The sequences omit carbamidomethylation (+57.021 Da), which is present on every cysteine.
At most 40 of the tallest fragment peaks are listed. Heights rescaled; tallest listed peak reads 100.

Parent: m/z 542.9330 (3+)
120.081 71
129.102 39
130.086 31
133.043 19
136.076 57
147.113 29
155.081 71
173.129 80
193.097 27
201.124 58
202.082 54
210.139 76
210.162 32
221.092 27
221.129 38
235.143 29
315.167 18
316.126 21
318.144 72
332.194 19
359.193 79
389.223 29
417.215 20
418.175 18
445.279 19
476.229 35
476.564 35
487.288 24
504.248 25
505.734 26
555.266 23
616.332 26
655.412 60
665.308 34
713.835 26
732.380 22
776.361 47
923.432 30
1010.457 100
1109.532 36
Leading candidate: ISPGYVSFCEKPDK
Conf.: very strong
Modifications: only the fixed ones; Chemical formula: C73H111N17O23S; Theoretical neutral mass: 1625.7759 Da; Precursor error: +0.8 ppm; Bond coverage: 10 of 13; Order not shown by the fragments: I1-S2, G4-Y5, P12-D13
Assigned peaks: y1 +K 147.113; y3 +PD 359.193; y4 +K 487.288; y5 +E 616.332; y6 +C 776.361; y7 +F 923.432; y8 +S 1010.457; y8^2 505.734; y9 +V 1109.532; y9^2 555.266; y11^2 +GY 665.308; y12^2 +P 713.835; y12^3 476.229; b2 +IS 201.124; y1-H2O 129.102; y1-NH3 130.086; y4-H2O^2 235.143; a2 173.129; int(PG) 155.081; int(GY-CO) 193.097; int(GY) 221.092; int(PGY) 318.144; int(PGYV) 417.215; int(CEK) 418.175; int(PGYVS) 504.248; F immonium 120.081; C(cam) immonium 133.043; Y immonium 136.076; y12^3 M+1 476.564

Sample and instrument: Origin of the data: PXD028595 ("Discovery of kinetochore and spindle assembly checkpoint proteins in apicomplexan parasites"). In terms of species, the sample is from Plasmodium berghei anka. Sample conditions: strain: ANKA; extract: immunoprecipitation (on-bead digest). MS used: Q Exactive HF.